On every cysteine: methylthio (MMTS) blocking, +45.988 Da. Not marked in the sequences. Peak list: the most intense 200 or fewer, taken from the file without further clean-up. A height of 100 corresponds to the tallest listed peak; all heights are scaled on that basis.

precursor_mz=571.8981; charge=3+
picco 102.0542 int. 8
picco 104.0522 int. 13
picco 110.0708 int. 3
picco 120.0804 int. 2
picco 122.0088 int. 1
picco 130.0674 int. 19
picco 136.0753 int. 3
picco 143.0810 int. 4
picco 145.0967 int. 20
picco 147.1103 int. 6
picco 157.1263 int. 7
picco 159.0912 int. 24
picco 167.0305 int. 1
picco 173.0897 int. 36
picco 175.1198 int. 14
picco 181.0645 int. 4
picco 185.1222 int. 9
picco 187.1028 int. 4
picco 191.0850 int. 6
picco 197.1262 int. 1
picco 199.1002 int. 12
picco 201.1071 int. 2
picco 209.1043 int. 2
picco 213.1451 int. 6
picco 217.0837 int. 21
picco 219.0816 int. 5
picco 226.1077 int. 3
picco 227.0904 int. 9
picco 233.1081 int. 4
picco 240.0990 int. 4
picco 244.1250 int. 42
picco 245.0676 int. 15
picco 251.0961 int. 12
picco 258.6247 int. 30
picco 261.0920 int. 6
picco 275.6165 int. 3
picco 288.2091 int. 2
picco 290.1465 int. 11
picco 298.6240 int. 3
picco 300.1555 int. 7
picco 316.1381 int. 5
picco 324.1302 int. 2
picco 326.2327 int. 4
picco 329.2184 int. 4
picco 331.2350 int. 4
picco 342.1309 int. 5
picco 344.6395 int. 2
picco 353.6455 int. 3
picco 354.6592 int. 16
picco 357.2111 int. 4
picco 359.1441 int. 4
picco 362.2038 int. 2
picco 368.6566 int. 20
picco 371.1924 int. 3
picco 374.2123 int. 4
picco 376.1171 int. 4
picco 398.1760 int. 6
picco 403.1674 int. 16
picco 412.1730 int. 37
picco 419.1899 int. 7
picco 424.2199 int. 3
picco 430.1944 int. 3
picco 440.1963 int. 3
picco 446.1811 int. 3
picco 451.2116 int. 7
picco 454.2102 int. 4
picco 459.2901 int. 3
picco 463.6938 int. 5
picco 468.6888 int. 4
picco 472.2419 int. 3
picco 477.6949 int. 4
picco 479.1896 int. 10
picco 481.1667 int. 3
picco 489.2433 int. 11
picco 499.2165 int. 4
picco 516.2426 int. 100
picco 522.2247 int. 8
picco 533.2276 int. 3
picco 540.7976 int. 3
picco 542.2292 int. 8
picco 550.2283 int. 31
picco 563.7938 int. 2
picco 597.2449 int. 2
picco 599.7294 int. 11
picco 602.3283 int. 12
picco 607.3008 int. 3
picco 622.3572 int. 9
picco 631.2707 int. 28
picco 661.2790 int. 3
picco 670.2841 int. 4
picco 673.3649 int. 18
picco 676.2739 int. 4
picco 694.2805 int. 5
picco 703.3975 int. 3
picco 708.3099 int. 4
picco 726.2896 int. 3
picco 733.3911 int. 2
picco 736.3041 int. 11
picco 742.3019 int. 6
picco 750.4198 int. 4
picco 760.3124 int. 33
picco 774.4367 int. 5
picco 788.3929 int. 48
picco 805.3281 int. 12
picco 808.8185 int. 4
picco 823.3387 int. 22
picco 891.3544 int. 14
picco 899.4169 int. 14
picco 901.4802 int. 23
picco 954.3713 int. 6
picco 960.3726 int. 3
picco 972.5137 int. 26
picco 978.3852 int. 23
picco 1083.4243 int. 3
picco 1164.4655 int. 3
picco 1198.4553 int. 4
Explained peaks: y4 (516.2426); b7^2 (412.1730); y6 (760.3124); b5 (550.2283); y4^2 (258.6247); y5 (631.2707); Imm-W (159.0912); y8 (978.3852); b7 (823.3387); b6^2 (368.6566); b7-H2O^2 (403.1674); y7 (891.3544); y1 (175.1198); Imm-M (104.0522); b7-H2O (805.3281); y2 (290.1465); b10^2 (599.7294); b6 (736.3041); b4 (479.1896); Imm-E (102.0542); y3 (419.1899); SM-CO internal (191.0850); y6-H2O (742.3019); b8 (954.3713); ME internal (261.0920); SM internal (219.0816); y5^2 (316.1381); b3 (342.1309); b4^2 (240.0990); MED internal (376.1171); b8^2 (477.6949); y13^2 (808.8185); a6 (708.3099); y4-NH3 (499.2165); b8-H2O^2 (468.6888); b10 (1198.4553); y9 (1164.4655); b5^2 (275.6165); b9 (1083.4243); y7^2 (446.1811); Imm-H (110.0708); y8-H2O (960.3726); DHA internal (324.1302); HA internal (209.1043)
Peptide call: PEDHAWSMEDPEDR [0.99]
Mods: none; Formula: C71H100N20O28S; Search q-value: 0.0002; Measured neutral mass: 1712.672 Da; Specificity: one end was not made by the enzyme; Residues the ladder does not order: E2-D3

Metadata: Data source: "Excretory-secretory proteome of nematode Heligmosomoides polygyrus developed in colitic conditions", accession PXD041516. Species sampled: Heligmosomoides polygyrus bakeri. The digestion used trypsin. Instrument for these spectra: LTQ Orbitrap Elite.